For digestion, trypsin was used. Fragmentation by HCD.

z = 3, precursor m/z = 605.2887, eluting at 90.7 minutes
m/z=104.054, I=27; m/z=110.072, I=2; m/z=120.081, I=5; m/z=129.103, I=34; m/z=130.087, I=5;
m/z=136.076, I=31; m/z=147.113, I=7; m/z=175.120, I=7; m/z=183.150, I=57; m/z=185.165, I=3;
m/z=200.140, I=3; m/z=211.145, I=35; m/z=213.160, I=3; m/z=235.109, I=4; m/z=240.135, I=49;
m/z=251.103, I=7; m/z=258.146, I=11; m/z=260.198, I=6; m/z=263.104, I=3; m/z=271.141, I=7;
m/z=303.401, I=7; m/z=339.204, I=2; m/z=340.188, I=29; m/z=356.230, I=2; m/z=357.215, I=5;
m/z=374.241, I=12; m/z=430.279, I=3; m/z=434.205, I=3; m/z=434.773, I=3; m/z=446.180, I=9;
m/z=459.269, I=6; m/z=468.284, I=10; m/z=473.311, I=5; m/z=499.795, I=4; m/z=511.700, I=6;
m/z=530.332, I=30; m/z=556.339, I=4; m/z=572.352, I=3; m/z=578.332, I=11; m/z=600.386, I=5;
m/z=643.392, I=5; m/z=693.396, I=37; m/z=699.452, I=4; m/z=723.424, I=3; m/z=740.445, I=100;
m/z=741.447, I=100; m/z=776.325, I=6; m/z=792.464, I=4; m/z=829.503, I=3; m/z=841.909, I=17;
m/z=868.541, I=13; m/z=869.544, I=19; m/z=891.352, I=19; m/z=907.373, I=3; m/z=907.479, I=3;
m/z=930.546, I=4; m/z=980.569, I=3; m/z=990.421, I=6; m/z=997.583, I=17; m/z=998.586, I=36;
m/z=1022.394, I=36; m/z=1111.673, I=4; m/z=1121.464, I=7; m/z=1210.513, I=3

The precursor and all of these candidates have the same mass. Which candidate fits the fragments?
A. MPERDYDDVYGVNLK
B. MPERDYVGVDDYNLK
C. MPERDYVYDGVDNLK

Candidate A, MPERDYDDVYGVNLK. Matched b and y fragment ions: 12 for A, 4 for B and 4 for C.

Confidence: confident
Peak assignments:
Imm-M 104.054
y1-H2O 129.103
y1-NH3 130.087
Imm-Y 136.076
y1 147.113
y2 260.198
int. GVN 271.141
y3-H2O 356.230
y3-NH3 357.215
y3 374.241
int. YGVN 434.205
y4 473.311
b8²⁺ 511.700
y5 530.332
y6 693.396
int. PERDYD 776.325
y7 792.464
y14²⁺ 841.909
b7 907.373
b8 1022.394
b9 1121.464